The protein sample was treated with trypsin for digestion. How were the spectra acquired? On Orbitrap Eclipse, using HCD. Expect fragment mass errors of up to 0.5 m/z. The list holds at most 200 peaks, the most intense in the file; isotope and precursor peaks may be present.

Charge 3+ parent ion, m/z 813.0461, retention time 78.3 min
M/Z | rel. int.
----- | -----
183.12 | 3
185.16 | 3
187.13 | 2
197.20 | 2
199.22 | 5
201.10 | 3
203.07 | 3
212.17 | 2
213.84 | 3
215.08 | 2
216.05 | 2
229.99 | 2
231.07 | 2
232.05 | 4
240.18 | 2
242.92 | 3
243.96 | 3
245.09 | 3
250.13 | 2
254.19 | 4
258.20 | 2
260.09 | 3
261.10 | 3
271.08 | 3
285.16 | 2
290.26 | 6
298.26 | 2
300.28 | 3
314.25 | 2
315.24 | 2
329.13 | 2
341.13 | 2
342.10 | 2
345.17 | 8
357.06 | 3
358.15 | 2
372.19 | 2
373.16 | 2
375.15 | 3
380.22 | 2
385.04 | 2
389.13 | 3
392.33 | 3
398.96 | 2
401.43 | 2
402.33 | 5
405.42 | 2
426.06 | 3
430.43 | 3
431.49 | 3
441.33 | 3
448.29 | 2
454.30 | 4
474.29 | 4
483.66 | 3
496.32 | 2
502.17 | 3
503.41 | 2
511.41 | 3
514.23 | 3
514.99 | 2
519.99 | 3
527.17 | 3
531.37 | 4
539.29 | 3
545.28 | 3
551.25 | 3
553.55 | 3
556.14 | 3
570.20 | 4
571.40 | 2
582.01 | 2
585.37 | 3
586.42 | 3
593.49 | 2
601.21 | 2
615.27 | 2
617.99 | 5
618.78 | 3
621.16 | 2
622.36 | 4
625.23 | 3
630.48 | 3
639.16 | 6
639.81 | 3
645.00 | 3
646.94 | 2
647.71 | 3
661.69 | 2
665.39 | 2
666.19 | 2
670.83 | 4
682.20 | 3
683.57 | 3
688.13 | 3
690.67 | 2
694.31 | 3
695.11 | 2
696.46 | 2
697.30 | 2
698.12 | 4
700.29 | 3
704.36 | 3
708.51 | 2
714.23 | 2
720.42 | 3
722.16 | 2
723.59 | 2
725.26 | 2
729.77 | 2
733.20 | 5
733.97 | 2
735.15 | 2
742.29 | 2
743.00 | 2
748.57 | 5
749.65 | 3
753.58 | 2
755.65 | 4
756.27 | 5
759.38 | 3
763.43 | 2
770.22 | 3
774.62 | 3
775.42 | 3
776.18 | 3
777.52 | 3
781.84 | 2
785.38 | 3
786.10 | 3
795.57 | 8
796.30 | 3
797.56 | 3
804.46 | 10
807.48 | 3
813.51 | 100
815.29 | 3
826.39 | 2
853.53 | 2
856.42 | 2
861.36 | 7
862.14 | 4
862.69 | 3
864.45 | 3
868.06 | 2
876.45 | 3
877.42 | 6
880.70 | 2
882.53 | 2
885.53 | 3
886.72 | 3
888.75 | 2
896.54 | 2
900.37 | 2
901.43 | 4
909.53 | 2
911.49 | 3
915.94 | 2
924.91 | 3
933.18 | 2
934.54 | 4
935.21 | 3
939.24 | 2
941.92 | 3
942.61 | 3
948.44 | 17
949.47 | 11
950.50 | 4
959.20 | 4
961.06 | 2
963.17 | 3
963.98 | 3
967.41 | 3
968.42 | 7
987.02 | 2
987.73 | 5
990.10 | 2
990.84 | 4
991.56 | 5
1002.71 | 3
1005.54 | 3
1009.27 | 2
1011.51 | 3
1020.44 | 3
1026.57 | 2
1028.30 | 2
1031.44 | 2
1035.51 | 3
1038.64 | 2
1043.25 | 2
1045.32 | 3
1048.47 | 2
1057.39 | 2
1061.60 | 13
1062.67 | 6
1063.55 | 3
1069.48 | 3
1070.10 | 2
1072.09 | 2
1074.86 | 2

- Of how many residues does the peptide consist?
  It has 22 residues.

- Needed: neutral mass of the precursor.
  2436.116 Da [(m/z − 1.00728) × 3].

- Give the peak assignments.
  y3 +PTK = 345.17, y4 +G = 402.33, y7 +DSE = 733.20, y8 +Q = 861.36, y9 +S = 948.44, y10 +L = 1061.60, y18++ = 968.42, b4 = 502.17, b6 +C(+57.02)L = 775.42, b9 +SGT = 1020.44, b11++ +QE = 639.16, y9 isotope = 949.47, y10 isotope = 1062.67

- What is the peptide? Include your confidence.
  LDLC(+57.02)C(+57.02)LSGTQEVLSQDSEGPTK
Estimated confidence: high, 99%

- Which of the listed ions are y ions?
  y3, y4, y7, y8, y9, y10 and y18.

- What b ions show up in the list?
  b4, b6, b9 and b11.

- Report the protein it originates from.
  Denticleless protein homolog (Dtl, Q3TLR7), residues 585 to 606.